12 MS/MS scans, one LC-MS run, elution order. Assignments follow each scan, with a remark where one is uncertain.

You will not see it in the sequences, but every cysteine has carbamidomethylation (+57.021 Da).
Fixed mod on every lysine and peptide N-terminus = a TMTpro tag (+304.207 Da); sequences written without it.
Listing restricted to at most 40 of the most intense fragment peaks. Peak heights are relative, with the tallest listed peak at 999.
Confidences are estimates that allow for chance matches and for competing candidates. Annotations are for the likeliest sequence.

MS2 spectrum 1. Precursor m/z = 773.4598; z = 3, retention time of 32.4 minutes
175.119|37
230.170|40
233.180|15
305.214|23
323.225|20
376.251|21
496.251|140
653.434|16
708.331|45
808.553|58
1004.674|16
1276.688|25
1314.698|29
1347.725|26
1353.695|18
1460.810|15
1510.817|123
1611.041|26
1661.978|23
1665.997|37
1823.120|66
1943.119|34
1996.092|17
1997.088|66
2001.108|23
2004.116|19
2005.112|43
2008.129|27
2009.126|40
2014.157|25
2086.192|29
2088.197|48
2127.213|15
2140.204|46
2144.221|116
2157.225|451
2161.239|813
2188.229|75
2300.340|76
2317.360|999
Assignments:
- y1+ +R, 175.119
- y4+ +SAY, 496.251
- y6+ +PD, 708.331
- y9+ +SSK, 1314.698
- y11+ +PV, 1510.817
- y12+ +K, 1943.119
- b1+ +A, 376.251
- b2+ +K, 808.553
- b4+ +PV, 1004.674
- b7+ +SSK, 1611.041
- b9+ +PD, 1823.120
- b12-NH3+, 2127.213
- cleaved tag, 305.214
First choice: AKPVSSKPDSAYR
Conf.: 99%
Theoretical neutral mass: 2317.3576 Da; Explained intensity: 17%; Cleavages seen: 6 of 12; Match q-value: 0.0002; Source protein: Fatty acid CoA ligase Acsl3 (Acsl3, Q63151); Protein positions: 57-69; Order not shown by the fragments: P3-V4, S5-K7, P8-D9, S10-Y12

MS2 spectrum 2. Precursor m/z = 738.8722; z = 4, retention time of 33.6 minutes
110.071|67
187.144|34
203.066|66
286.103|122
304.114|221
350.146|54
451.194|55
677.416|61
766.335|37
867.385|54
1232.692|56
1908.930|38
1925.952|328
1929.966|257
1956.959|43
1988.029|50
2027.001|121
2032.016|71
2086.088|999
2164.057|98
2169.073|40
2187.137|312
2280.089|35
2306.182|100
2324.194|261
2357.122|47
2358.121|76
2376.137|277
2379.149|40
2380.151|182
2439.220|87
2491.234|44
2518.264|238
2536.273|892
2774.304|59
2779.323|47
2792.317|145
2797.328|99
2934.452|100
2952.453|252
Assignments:
- y3+ +PEK, 677.416
- y8+, 1232.692
- precursor+, 2952.453
- imm(H), 110.071
First choice: SDTLPDHTPYCESSQPRPEK
Conf.: 60%

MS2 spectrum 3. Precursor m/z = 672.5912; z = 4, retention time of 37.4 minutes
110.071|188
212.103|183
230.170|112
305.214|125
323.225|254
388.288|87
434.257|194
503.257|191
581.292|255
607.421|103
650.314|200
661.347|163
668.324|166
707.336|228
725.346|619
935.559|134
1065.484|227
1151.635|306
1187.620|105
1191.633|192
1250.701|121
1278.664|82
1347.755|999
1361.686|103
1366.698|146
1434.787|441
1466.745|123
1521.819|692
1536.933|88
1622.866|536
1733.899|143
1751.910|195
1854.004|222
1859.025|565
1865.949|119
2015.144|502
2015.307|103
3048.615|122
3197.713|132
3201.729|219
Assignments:
- y5+, 503.257
- y6+ +K, 935.559
- y8+ +SE, 1151.635
- y9+ +V, 1250.701
- y10+ +P, 1347.755
- y11+ +S, 1434.787
- y12+ +S, 1521.819
- y13+ +T, 1622.866
- y14+ +E, 1751.910
- y15+ +N, 1865.949
- b1+ +E, 434.257
- b2+ +M(ox), 581.292
- b3+ +S, 668.324
- b4+ +G, 725.346
- b7+ +PNE, 1065.484
- y14-H2O+, 1733.899
- b3-H2O+, 650.314
- b4-CH4SO+, 661.347
- b4-H2O+, 707.336
- int. PN, 212.103
- cleaved tag, 305.214
First choice: EM(ox)SGPNETSSPVSEKPSGSR
Conf.: 99%
Theoretical neutral mass: 2686.3365 Da; Explained intensity: 64%; Cleavages seen: 14 of 19; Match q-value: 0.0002; Source protein: SRC kinase signaling inhibitor 1 (Srcin1, A0ABK0LBK2); Protein positions: 1439-1458; Order not shown by the fragments: S13-E14, P16-R20

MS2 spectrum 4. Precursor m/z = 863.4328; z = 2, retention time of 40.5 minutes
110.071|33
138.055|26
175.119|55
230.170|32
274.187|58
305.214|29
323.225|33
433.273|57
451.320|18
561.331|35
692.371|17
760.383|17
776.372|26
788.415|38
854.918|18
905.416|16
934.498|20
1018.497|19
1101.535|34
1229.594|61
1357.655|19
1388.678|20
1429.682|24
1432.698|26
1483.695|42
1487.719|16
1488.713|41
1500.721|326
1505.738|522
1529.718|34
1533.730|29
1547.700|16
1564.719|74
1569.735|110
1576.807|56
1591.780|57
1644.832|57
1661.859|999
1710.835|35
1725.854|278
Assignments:
- y1+ +R, 175.119
- y2+ +V, 274.187
- y6+, 776.372
- y7+ +E, 905.416
- y8+ +L, 1018.497
- b1+ +Q, 433.273
- b2+ +Q, 561.331
- y9-CH4SO+, 1101.535
- y10-CH4SO+, 1229.594
- b9-CH4SO+, 1388.678
- b10-H2O+, 1533.730
- precursor-NH3++, 854.918
- precursor+, 1725.854
- cleaved tag, 305.214
First choice: QQM(ox)LENQMEVR
Conf.: 85%
Theoretical neutral mass: 1724.8510 Da; Explained intensity: 21%; Cleavages seen: 7 of 10; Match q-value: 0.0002; Source protein: Spectrin beta chain (Sptbn1, A6JQC5); Protein positions: 1422-1432; Order not shown by the fragments: N6-E9

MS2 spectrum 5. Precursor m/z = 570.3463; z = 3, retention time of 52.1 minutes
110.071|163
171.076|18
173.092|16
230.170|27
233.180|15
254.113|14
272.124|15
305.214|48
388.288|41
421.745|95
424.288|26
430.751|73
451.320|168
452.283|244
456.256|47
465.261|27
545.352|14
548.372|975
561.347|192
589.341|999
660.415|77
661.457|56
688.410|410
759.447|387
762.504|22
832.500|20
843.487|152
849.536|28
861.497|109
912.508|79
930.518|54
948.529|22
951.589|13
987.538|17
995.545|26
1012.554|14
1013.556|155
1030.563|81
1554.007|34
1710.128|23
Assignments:
- y1+ +K, 451.320
- y2+ +P, 548.372
- y3+ +L, 661.457
- y4+ +T, 762.504
- y5+ +S, 849.536
- b1+ +F, 452.283
- b2+ +H, 589.341
- b3+ +V, 688.410
- b4+ +A, 759.447
- b5++ +T, 430.751
- b5-H2O++, 421.745
- b6-H2O++, 465.261
- b7-H2O+, 1030.563
- a1+, 424.288
- a2+, 561.347
- a3+, 660.415
- int. AT, 173.092
- imm(H), 110.071
- cleaved tag, 305.214
First choice: FHVATSTLPK
Conf.: 99%
Theoretical neutral mass: 1708.0169 Da; Explained intensity: 82%; Cleavages seen: 9 of 9; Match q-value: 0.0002; Source protein: G-protein coupled receptor 37-like 1 (Gpr37l1, Q9QYC5); Protein positions: 229-238; Order not shown by the fragments: none

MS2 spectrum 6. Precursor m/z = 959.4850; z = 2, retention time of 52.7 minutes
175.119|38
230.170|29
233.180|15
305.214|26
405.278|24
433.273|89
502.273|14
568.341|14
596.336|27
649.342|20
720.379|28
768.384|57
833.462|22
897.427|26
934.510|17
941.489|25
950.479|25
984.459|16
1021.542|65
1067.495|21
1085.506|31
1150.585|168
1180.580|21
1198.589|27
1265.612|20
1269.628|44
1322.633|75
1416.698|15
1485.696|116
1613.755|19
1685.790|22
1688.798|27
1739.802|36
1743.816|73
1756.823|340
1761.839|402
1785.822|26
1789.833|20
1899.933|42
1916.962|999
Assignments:
- y1+ +R, 175.119
- y4+ +QQA, 502.273
- y5+ +F, 649.342
- y6+ +A, 720.379
- y7+ +L, 833.462
- y8+ +T, 934.510
- y9+ +S, 1021.542
- y10+ +E, 1150.585
- y11+ +D, 1265.612
- y12+ +G, 1322.633
- y13+ +Y, 1485.696
- b1+ +Q, 433.273
- b2+ +Y, 596.336
- b4+ +GD, 768.384
- b5+ +E, 897.427
- b6+ +S, 984.459
- b7+ +T, 1085.506
- b8+ +L, 1198.589
- b9+ +A, 1269.628
- b10+ +F, 1416.698
- b7-H2O+, 1067.495
- b8-H2O+, 1180.580
- a1+, 405.278
- a2+, 568.341
- precursor-H2O++, 950.479
- cleaved tag, 305.214
First choice: QYGDESTLAFQQAR
Conf.: 99%
Theoretical neutral mass: 1916.9553 Da; Explained intensity: 33%; Cleavages seen: 11 of 13; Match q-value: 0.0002; Order not shown by the fragments: Q11-A13

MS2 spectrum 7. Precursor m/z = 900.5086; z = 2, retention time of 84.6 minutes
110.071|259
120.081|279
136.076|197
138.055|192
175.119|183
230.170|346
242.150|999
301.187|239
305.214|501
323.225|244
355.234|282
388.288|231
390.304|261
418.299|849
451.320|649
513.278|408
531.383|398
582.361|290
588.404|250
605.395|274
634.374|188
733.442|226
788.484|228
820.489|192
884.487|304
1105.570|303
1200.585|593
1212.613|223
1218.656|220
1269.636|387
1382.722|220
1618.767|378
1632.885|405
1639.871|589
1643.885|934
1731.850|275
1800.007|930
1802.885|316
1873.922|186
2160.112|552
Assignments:
- y1+ +K, 451.320
- y2+ +M, 582.361
- y7+, 1212.613
- y8+ +G, 1269.636
- y9+ +L, 1382.722
- b1+ +L, 418.299
- b2+ +L, 531.383
- b3+ +G, 588.404
- b7+, 1105.570
- b8+ +I, 1218.656
- a1+, 390.304
- precursor+, 1800.007
- cleaved tag, 305.214
First choice: LLGPCMEIMK
Conf.: 99%
Theoretical neutral mass: 1799.0005 Da; Explained intensity: 37%; Cleavages seen: 6 of 9; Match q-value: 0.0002; Source protein: cAMP-dependent protein kinase type II-beta regulatory subunit (Prkar2b, P12369); Protein positions: 382-391; Order not shown by the fragments: P4-E7

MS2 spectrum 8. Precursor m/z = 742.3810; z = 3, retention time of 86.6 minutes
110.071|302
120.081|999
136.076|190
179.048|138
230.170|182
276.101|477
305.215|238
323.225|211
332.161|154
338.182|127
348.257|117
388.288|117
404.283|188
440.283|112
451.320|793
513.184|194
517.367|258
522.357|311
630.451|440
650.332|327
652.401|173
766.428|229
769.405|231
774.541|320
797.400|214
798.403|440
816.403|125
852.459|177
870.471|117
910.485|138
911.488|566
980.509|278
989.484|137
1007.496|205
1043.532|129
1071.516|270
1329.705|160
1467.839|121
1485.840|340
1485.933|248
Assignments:
- y1+ +K, 451.320
- y2+ +A, 522.357
- y4+ +DE, 766.428
- b3+ +ESE, 650.332
- b4+ +F, 797.400
- b5+ +L, 910.485
- a4+, 769.405
- imm(F), 120.081
- cleaved tag, 305.215
First choice: ESEFLCLEFDEAK
Conf.: 99%
Theoretical neutral mass: 2224.1219 Da; Explained intensity: 33%; Cleavages seen: 6 of 12; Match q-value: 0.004; Order not shown by the fragments: E1-E3, C6-F9, D10-E11

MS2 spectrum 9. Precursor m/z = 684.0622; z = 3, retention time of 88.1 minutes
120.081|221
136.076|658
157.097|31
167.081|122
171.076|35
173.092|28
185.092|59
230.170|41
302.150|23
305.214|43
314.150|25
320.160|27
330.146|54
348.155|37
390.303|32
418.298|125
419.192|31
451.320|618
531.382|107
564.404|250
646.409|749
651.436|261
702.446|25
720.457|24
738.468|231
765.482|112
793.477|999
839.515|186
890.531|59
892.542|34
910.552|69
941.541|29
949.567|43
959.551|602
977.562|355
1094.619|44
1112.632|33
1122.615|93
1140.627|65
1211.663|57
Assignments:
- y1+ +K, 451.320
- y2+ +I, 564.404
- y3+ +S, 651.436
- y4+ +S, 738.468
- y5+ +T, 839.515
- y6+ +A, 910.552
- b1+ +L, 418.298
- b2+ +I, 531.382
- b3+ +D, 646.409
- b4+ +F, 793.477
- b5+ +P, 890.531
- b6+ +S, 977.562
- b7+ +Y, 1140.627
- b8+ +A, 1211.663
- y4-H2O+, 720.457
- y6-H2O+, 892.542
- b6-H2O+, 959.551
- b7-H2O+, 1122.615
- a1+, 390.303
- a4+, 765.482
- a6+, 949.567
- a7+, 1112.632
- int. PS-CO, 157.097
- int. PS-H2O, 167.081
- int. AT, 173.092
- int. PS, 185.092
- int. PSY-H2O, 330.146
- int. PSY, 348.155
- int. PSYA, 419.192
- imm(F), 120.081
- imm(Y), 136.076
- cleaved tag, 305.214
First choice: LIDFPSYATSSIK
Conf.: 99%
Theoretical neutral mass: 2049.1643 Da; Explained intensity: 96%; Cleavages seen: 12 of 12; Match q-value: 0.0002; Order not shown by the fragments: none

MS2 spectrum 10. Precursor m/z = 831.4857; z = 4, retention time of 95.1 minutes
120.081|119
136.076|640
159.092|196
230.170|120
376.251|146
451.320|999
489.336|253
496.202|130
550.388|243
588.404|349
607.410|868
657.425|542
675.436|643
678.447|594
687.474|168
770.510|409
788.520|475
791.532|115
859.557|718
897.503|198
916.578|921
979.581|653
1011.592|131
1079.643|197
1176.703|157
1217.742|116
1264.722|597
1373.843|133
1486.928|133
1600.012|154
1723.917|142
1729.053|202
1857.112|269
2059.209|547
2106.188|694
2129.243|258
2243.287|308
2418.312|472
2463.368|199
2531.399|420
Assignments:
- y1+ +K, 451.320
- y2+ +V, 550.388
- y3+ +G, 607.410
- y4+ +A, 678.447
- y5+ +L, 791.532
- y9+, 1217.742
- y10+ +R, 1373.843
- y11+ +L, 1486.928
- y12+ +I, 1600.012
- y13+ +E, 1729.053
- y14+ +Q, 1857.112
- y15++ +T, 979.581
- y16+ +T, 2059.209
- b1+ +A, 376.251
- b2+ +I, 489.336
- b3+ +V, 588.404
- b4+ +S, 675.436
- b5+ +L, 788.520
- b6+ +A, 859.557
- b7+ +G, 916.578
- b8+ +Y, 1079.643
- b10+ +NA, 1264.722
- b14+, 1723.917
- b17+ +ILR, 2106.188
- b4-H2O+, 657.425
- b5-H2O+, 770.510
- imm(Y), 136.076
First choice: AIVSLAGYNATTQEILRPSELLAGVK
Conf.: 99%
Theoretical neutral mass: 3321.9157 Da; Explained intensity: 80%; Cleavages seen: 21 of 25; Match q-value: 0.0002; Source protein: NCK associated protein 1 like (Nckap1l, A0ABK0L3V1); Protein positions: 720-745; Order not shown by the fragments: N9-A10, P18-L21

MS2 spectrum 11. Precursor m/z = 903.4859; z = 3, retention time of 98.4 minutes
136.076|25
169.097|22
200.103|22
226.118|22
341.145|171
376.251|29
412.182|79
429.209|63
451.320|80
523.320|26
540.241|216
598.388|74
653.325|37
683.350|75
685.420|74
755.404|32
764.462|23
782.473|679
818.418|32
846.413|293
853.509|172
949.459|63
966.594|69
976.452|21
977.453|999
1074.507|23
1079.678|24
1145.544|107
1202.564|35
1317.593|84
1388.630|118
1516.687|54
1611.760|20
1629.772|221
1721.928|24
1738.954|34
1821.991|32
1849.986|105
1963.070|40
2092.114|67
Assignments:
- y1+ +K, 451.320
- y2+ +F, 598.388
- y3+ +S, 685.420
- y4+ +P, 782.473
- y5+ +A, 853.509
- y6+ +L, 966.594
- y7+ +L, 1079.678
- b1+ +A, 376.251
- b2+ +F, 523.320
- b3+ +C, 683.350
- b4+ +Y, 846.413
- b5+ +M, 977.453
- b6+ +P, 1074.507
- b7+ +A, 1145.544
- b8+ +G, 1202.564
- b9+ +D, 1317.593
- b10+ +A, 1388.630
- b11+ +Q, 1516.687
- b12+ +L, 1629.772
- y4-H2O+, 764.462
- b12-H2O+, 1611.760
- a4+, 818.418
- a5+, 949.459
- int. PA, 169.097
- int. AQ, 200.103
- int. PAG, 226.118
- int. PAGD, 341.145
- int. PAGDA, 412.182
- int. PAGDAQ, 540.241
- imm(Y), 136.076
First choice: AFCYMPAGDAQLLLAPSFK
Conf.: 99%
Theoretical neutral mass: 2707.4363 Da; Explained intensity: 90%; Cleavages seen: 18 of 18; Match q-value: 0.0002; Source protein: Leucine-rich repeat LGI family, member 3 (Lgi3, D3ZN61); Protein positions: 515-533; Order not shown by the fragments: none

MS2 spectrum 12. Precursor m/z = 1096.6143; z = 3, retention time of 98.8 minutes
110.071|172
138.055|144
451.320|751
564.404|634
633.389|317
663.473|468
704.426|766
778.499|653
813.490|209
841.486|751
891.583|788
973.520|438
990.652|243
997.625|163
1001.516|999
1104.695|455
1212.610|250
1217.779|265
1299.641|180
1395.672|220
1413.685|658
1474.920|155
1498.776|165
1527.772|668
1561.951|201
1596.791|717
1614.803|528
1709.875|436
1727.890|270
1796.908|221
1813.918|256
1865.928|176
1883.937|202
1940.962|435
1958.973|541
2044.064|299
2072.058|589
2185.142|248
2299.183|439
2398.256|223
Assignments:
- y1+ +K, 451.320
- y2+ +L, 564.404
- y3+ +V, 663.473
- y4+ +D, 778.499
- y5+ +L, 891.583
- y6+ +V, 990.652
- y7+ +N, 1104.695
- y8+ +L, 1217.779
- y11+ +SGL, 1474.920
- y12+ +S, 1561.951
- b4+, 633.389
- b5+ +A, 704.426
- b6+ +H, 841.486
- b7+ +C, 1001.516
- b9+ +PN, 1212.610
- b10+ +S, 1299.641
- b11+ +N, 1413.685
- b15+, 1813.918
- b11-H2O+, 1395.672
- b14-NH3+, 1709.875
- b16-NH3+, 1883.937
- b17-NH3+, 1940.962
- a6+, 813.490
- a7+, 973.520
- imm(H), 110.071
First choice: GASIAHCPNSNLSLSSGLLNVLDVLK
Conf.: 99%
Theoretical neutral mass: 3286.8204 Da; Explained intensity: 67%; Cleavages seen: 17 of 25; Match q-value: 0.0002; Source protein: Guanine deaminase (Gda, Q9WTT6); Protein positions: 295-320; Order not shown by the fragments: G1-I4, P8-N9, L12-L14, S16-L18

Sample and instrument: The material is from Rattus norvegicus. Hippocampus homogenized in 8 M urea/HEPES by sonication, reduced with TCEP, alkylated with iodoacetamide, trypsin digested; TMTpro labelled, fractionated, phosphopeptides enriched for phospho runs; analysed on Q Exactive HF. Conditions of this sample: material: hippocampus; time: young adult (8 weeks old at start); tmt mix: ethanol gavage and water gavage rats; fraction: 17. The protease used was trypsin. Instrument = Q Exactive HF.